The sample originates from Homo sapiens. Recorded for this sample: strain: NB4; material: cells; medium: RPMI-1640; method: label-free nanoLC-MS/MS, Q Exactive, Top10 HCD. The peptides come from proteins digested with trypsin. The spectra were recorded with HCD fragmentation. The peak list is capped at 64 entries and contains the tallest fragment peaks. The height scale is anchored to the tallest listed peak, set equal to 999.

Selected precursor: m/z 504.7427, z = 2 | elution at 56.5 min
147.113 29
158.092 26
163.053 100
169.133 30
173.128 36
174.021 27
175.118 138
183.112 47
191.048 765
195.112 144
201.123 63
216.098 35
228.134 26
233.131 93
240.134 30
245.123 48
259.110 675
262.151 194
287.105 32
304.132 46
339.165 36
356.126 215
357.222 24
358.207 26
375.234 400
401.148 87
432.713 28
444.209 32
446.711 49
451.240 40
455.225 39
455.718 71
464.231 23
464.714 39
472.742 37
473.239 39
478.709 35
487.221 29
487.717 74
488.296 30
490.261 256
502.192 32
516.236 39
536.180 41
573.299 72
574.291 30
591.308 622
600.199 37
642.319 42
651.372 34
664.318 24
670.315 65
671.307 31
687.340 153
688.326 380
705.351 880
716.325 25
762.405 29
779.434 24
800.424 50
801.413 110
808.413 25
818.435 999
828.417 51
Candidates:
* [Carbamyl]-M[Oxidation]INTDLSR	firm
Mods: carbamylation on the N-terminus and oxidation on M1 | Formula: C39H69N13O16S | Monoisotopic mass: 1007.4706 Da | Precursor mass error: +0.2 ppm | Bonds covered: 7 of 7 | Protein's organism: Homo sapiens | Stretches of unproven order: none
Peak annotations:
ion	m/z
y_7	818.435
y_6	705.351
b_1	191.048
y_5	591.308
y_3	375.234
y_6-NH3	688.326
y_4	490.261
y_2	262.151
y_6-H2O	687.340
y_1	175.118
y_7-NH3	801.413
a_1	163.053
b_3-NH3	401.148
y_5-H2O	573.299
int LS	201.123
y_7-H2O	800.424
y_2-NH3	245.123
int LS-H2O	183.112
b_2	304.132
b_4-CH4SO	455.225
y_4-NH3	473.239
p-CH4SO++	472.742
int LS-CO	173.128
int NT	216.098
b_4-NH3	502.192
int INTD	444.209
b_2-CH4SO	240.134
int IN	228.134
y_3-NH3	358.207
y_1-NH3	158.092
y_3-H2O	357.222